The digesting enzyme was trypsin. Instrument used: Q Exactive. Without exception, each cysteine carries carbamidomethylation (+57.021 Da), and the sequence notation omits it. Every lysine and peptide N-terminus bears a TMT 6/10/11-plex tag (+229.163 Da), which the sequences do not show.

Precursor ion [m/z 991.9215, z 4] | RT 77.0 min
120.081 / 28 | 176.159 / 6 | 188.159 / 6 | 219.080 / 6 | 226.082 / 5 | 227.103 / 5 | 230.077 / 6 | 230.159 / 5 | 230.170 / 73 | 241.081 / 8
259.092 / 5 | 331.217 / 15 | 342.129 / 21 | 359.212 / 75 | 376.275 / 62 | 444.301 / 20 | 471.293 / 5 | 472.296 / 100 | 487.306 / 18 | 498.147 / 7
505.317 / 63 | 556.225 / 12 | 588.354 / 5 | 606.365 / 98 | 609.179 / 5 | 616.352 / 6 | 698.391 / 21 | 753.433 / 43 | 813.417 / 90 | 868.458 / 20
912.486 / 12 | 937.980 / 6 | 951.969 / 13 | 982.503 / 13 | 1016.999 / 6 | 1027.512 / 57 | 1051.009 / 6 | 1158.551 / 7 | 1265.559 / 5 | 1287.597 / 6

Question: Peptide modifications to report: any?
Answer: Yes, it has phosphorylation on S14 and phosphorylation on S17.

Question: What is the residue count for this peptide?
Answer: Length: 26 residues.

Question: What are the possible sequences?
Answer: EIPEDVDMEEEKES[Phospho]EDS[Phospho]DEENDFTEK, confident

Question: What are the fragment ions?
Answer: imm. F (120.081), int(PE) (227.103), int(ND) (230.077), cleaved tag (230.170), int(EE-H2O) (241.081), int(EE) (259.092), a1 (331.217), int(PED) (342.129), b1 (359.212), y1 (376.275), a2 (444.301), b2 (472.296), y2-H2O (487.306), y2 (505.317), int(PEDVD) (556.225), y3-H2O (588.354), y3 (606.365), int(EEK) (616.352), b4 (698.391), y4 (753.433), b5 (813.417), y5 (868.458), b6 (912.486), b12++ (951.969), y6 (982.503), b7 (1027.512), b14-H3PO4++ (1051.009), b8 (1158.551), b9 (1287.597)

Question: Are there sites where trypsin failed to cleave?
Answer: 1, C-terminal to K12.